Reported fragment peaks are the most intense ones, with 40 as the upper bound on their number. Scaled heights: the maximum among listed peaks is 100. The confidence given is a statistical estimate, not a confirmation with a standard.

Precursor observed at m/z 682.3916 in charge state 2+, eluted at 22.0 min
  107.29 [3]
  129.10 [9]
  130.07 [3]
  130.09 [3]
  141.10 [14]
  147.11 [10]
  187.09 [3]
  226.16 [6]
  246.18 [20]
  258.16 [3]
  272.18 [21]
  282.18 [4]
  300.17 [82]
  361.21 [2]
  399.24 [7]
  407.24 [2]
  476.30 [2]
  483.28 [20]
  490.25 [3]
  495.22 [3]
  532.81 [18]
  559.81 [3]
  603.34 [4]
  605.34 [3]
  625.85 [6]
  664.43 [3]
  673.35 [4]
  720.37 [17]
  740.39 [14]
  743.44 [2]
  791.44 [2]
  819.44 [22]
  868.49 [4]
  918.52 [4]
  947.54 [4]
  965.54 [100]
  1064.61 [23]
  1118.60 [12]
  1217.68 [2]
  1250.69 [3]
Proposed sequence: IWVPKHIEDVK
Certainty: 99%
Mods: none | Molecular formula: C65H102N16O16 | Theoretical neutral mass: 1362.7660 Da | Cleavages seen: 10 of 10 | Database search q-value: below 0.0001 | Species: Cellulophaga lytica | Residues whose order the peaks leave open: none
Ion assignments:
965.54 → y(8)+
300.17 → b(2)+
1064.61 → y(9)+
272.18 → a(2)+
246.18 → y(2)+
483.28 → y(8)++
532.81 → y(9)++
720.37 → int. PKHIED
740.39 → y(6)+
1118.60 → b(9)+
147.11 → y(1)+
129.10 → y(1)-H2O+
399.24 → b(3)+
226.16 → int. PK
625.85 → y(10)++
868.49 → y(7)+
947.54 → y(8)-H2O+
603.34 → y(5)+
490.25 → y(4)+
1250.69 → y(10)+
605.34 → int. PKHIE
130.09 → y(1)-NH3+
495.22 → int. HIED
559.81 → b(9)++
476.30 → int. PKHI
361.21 → y(3)+
1217.68 → b(10)+
743.44 → b(6)-H2O+

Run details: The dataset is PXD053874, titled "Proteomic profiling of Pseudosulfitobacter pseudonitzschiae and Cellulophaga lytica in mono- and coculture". Organisms in this study: Cellulophaga lytica and Pseudosulfitobacter pseudonitzschiae. Sample details: material: cells from agar colonies; medium: RMAR agar (1.2% agar). The digesting enzyme was trypsin. These are HCD spectra acquired on Orbitrap Exploris 480.